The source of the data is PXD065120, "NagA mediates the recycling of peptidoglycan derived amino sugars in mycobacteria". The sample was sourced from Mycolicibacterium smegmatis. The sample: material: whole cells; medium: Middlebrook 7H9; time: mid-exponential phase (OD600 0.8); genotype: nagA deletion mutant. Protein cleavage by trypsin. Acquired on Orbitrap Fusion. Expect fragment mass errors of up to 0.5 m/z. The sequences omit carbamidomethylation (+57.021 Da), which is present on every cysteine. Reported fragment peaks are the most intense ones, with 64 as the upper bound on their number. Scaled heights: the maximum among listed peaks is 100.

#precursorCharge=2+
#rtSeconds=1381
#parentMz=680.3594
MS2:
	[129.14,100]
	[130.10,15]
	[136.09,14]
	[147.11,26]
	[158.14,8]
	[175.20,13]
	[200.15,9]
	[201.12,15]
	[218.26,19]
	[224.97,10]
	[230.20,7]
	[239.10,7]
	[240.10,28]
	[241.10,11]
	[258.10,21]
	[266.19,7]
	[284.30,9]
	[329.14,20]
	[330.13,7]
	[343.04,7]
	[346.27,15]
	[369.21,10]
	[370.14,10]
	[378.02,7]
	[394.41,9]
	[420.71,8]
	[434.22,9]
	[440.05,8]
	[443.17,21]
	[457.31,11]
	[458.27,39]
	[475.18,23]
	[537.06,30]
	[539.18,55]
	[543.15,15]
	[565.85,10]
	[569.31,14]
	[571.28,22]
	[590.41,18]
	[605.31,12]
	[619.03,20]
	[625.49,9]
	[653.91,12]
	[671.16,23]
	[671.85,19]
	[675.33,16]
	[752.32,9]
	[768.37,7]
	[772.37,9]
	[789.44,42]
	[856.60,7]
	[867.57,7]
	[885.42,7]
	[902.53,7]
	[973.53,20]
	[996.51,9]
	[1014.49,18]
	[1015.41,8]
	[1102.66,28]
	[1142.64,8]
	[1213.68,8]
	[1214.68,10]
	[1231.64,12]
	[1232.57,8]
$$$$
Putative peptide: KEEAINTVEQAK, probability 99%
Calculated mass: 1358.7042 Da; Mass error: +0.1 ppm; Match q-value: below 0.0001; Protein: IF2 family translation initiation factor (MSMEI_1908, I7FA18); Order taken from the database: T7-V8
Peaks accounted for:
mz,ion
129.14,y1-H2O
147.11,y1
200.15,y2-H2O
201.12,y2-NH3
218.26,y2
230.20,a2
240.10,b2-H2O
258.10,b2
329.14,y3-NH3 or y6-H2O²⁺
346.27,y3
369.21,b3-H2O
458.27,b4
475.18,y4
571.28,b5
675.33,y6
768.37,b7-H2O
772.37,y7-NH3
789.44,y7
867.57,b8-H2O
902.53,y8
973.53,y9
996.51,b9-H2O
1014.49,b9
1015.41,b9 iso1
1102.66,y10
1142.64,b10
1213.68,b11
1231.64,y11
1232.57,y11 iso1